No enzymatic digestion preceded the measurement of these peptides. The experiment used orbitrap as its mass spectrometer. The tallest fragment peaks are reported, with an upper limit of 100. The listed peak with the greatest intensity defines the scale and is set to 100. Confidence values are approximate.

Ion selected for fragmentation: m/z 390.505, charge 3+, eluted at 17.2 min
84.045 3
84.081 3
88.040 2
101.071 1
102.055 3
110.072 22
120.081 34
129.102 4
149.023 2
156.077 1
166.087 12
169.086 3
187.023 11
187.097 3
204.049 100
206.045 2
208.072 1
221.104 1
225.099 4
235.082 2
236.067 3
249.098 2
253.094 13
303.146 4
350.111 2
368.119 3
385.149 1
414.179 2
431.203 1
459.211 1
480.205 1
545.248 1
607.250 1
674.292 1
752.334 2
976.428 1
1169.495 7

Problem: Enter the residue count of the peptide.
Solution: Residues: 9.

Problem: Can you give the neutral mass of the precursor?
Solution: Applying (m/z − 1.00728) × 3 yields 1168.493 Da.

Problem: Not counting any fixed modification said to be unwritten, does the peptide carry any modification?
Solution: Modifications to report: none.

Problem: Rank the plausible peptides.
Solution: DHDKENQHF
Certainty: very strong, 99%

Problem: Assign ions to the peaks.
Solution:
84.05  imm(E-H2O)
84.08  imm(K-NH3)
88.04  a1
101.07  imm(Q)
102.06  imm(E)
110.07  imm(H)
120.08  imm(F)
166.09  y1
225.10  a2
235.08  b2-H2O
253.09  b2
303.15  y2
350.11  b3-H2O
368.12  b3
414.18  y3-NH3
431.20  y3
459.21  y7^2
545.25  y4
607.25  b5-H2O
674.29  y5
1169.50  precursor

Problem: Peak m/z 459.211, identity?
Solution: Ion: y7^2. m/z: 459.211. Corresponds to the last 7 residues (DKENQHF), charge 2+.

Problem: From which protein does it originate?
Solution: Cell division cycle-associated protein 3 (CDCA3, Q99618), residues 255 to 263.

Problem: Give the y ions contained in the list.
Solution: y1, y2, y3, y4, y5 and y7.

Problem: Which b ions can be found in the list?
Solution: b2 and b3.